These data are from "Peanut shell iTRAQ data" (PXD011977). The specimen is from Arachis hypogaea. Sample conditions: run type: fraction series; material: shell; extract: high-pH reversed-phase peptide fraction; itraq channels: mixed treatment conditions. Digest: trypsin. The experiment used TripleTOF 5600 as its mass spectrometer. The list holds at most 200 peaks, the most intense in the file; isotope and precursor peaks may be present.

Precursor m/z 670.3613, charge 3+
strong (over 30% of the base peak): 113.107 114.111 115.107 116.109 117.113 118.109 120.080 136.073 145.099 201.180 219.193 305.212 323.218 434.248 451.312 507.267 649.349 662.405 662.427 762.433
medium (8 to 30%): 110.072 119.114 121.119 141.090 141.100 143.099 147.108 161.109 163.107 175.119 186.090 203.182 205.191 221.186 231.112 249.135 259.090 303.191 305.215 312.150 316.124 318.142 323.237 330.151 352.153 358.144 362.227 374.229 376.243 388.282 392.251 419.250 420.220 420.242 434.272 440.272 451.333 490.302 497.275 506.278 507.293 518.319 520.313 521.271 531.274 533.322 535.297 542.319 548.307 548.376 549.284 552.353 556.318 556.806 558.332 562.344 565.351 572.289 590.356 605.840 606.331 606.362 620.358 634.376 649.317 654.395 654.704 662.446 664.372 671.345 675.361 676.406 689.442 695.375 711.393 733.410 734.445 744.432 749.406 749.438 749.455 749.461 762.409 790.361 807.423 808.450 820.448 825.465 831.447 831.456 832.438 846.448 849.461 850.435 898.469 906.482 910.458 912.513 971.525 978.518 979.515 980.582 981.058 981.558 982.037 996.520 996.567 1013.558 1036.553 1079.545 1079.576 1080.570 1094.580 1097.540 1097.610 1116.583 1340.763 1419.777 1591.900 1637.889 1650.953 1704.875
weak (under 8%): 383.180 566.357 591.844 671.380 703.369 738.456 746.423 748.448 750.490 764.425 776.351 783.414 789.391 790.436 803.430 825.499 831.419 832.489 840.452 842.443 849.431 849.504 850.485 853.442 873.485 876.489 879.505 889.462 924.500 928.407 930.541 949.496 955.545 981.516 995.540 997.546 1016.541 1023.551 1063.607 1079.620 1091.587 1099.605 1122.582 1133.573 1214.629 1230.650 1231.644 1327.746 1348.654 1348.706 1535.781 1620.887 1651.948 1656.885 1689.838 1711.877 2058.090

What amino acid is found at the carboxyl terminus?
Lysine, written K.

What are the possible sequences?
* (itraq8)-ETNLSFTYSPNK(itraq8)	confident

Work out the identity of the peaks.
662.405: y3, 451.312: y1, 113.107: tag reporter, 507.267: y6 2+, 649.349: b3, 115.107: tag reporter, 116.109: tag reporter, 136.073: imm. Y, 114.111: tag reporter, 118.109: tag reporter, 117.113: tag reporter, 434.248: b1, 762.433: b4, 305.212: whole tag, 121.119: tag reporter, 1079.576: b7-H2O, 119.114: tag reporter, 749.438: y4, 565.351: y2, 849.461: b5, 978.518: b6-H2O, 996.520: b6, 535.297: b2, 1080.570: b7-H2O M+1, 912.513: y5, 744.432: b4-H2O, 832.438: b5-NH3, 664.372: precursor-H2O 3+, 831.447: b5-H2O, 507.293: a2, 979.515: b6-H2O M+1, 1013.558: y6, 572.289: y7-NH3 2+, 995.540: y6-H2O, 566.357: y2 M+1

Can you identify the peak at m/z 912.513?
The ion y5 accounts for m/z 912.513: the last 5 residues (YSPNK), charge 1+.

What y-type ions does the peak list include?
y1, y2, y3, y4, y5 and y6.

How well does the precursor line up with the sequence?
Error in ppm: -5.3 (calculated m/z 670.3648).

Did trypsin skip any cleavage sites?
Missed sites: 0.